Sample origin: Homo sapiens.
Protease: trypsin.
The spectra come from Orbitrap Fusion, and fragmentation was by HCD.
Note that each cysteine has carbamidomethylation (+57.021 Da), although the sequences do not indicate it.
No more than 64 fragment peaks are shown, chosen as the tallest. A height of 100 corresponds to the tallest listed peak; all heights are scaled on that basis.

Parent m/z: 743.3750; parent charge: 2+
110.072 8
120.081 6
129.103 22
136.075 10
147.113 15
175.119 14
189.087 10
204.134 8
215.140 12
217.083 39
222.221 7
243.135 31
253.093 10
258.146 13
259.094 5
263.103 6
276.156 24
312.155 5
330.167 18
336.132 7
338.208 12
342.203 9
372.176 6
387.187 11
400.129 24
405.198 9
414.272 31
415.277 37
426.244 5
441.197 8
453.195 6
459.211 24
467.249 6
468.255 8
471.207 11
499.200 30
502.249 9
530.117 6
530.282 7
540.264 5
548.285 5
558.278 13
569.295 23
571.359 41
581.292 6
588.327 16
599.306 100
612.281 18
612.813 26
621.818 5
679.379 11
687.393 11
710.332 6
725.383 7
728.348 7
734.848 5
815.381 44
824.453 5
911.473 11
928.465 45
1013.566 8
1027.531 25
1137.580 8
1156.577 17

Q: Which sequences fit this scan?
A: SEIEVISEPPEEK
P(correct): 99%
Alternatives: none

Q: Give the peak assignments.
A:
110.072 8 ?
120.081 6 ?
129.103 22 y1-H2O+
136.075 10 ?
147.113 15 y1+
175.119 14 ?
189.087 10 a2+
204.134 8 ?
215.140 12 int EI-CO
217.083 39 b2+
222.221 7 ?
243.135 31 int EI
253.093 10 ?
258.146 13 y2-H2O+
259.094 5 int EE
263.103 6 ?
276.156 24 y2+
312.155 5 b3-H2O+
330.167 18 b3+
336.132 7 ?
338.208 12 ?
342.203 9 int IEV
372.176 6 int EIE
387.187 11 y3-H2O+
400.129 24 ?
405.198 9 y3+
414.272 31 ?
415.277 37 ?
426.244 5 ?
441.197 8 b4-H2O+
453.195 6 ?
459.211 24 b4+
467.249 6 ?
468.255 8 ?
471.207 11 ?
499.200 30 ?
502.249 9 y4+
530.117 6 ?
530.282 7 a5+
540.264 5 b5-H2O+
548.285 5 ?
558.278 13 b5+
569.295 23 ?
571.359 41 ?
581.292 6 y5-H2O+
588.327 16 ?
599.306 100 y5+
612.281 18 ?
612.813 26 ?
621.818 5 ?
679.379 11 ?
687.393 11 ?
710.332 6 y6-H2O+
725.383 7 ?
728.348 7 y6+
734.848 5 ?
815.381 44 y7+
824.453 5 ?
911.473 11 ?
928.465 45 y8+
1013.566 8 ?
1027.531 25 y9+
1137.580 8 ?
1156.577 17 y10+
Likely co-fragmented peptide: FDSPESHVGVAWR, charge 2, m/z 743.86; its peaks: y1+ 175.119, b2+ 263.103, y5+ 588.327, y6+ 687.393, y7+ 824.453, y10+ 1137.580